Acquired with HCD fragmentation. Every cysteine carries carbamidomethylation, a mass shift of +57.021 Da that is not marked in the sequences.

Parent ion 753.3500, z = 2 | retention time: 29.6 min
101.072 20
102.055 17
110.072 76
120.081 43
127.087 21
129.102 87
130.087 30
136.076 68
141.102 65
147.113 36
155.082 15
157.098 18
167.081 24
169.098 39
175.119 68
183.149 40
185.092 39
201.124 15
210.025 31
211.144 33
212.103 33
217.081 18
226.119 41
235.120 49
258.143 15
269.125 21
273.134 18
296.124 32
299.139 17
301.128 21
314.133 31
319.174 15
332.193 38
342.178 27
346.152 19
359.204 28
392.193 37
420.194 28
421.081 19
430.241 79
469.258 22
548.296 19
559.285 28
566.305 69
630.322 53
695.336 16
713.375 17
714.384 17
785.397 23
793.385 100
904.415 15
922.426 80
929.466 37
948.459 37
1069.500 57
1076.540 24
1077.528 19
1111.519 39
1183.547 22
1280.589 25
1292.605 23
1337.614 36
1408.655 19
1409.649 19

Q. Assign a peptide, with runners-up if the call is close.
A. PAGPNFEYAEAPSR [fairly confident, 90%]

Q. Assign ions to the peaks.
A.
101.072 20 unknown
102.055 17 imm E
110.072 76 unknown
120.081 43 imm F
127.087 21 GP-CO internal
129.102 87 unknown
130.087 30 unknown
136.076 68 imm Y
141.102 65 a(2)
147.113 36 unknown
155.082 15 GP internal
157.098 18 PS-CO internal
167.081 24 PS-H2O internal
169.098 39 b(2)
175.119 68 y(1)
183.149 40 unknown
185.092 39 PS internal
201.124 15 unknown
210.025 31 unknown
211.144 33 unknown
212.103 33 PN internal
217.081 18 unknown
226.119 41 b(3)
235.120 49 unknown
258.143 15 unknown
269.125 21 GPN internal
273.134 18 unknown
296.124 32 unknown
299.139 17 unknown
301.128 21 unknown
314.133 31 unknown
319.174 15 unknown
332.193 38 unknown
342.178 27 y(3)-NH3
346.152 19 unknown
359.204 28 y(3)
392.193 37 unknown
420.194 28 b(5)-NH3
421.081 19 unknown
430.241 79 y(4)
469.258 22 unknown
548.296 19 unknown
559.285 28 y(5)
566.305 69 unknown
630.322 53 y(6)
695.336 16 unknown
713.375 17 unknown
714.384 17 unknown
785.397 23 unknown
793.385 100 y(7)
904.415 15 y(8)-H2O
922.426 80 y(8)
929.466 37 unknown
948.459 37 unknown
1069.500 57 y(9)
1076.540 24 unknown
1077.528 19 unknown
1111.519 39 unknown
1183.547 22 y(10)
1280.589 25 y(11)
1292.605 23 unknown
1337.614 36 y(12)
1408.655 19 y(13)
1409.649 19 y(13) M+1

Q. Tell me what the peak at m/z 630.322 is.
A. The m/z 630.322 peak is y(6), meaning the last 6 residues (AEAPSR), charge 1+.

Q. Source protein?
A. Lipoprotein lipase (LPL, P06858), residues 184 to 197.

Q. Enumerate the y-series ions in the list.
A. y1, y3, y4, y5, y6, y7, y8, y9, y10, y11, y12 and y13.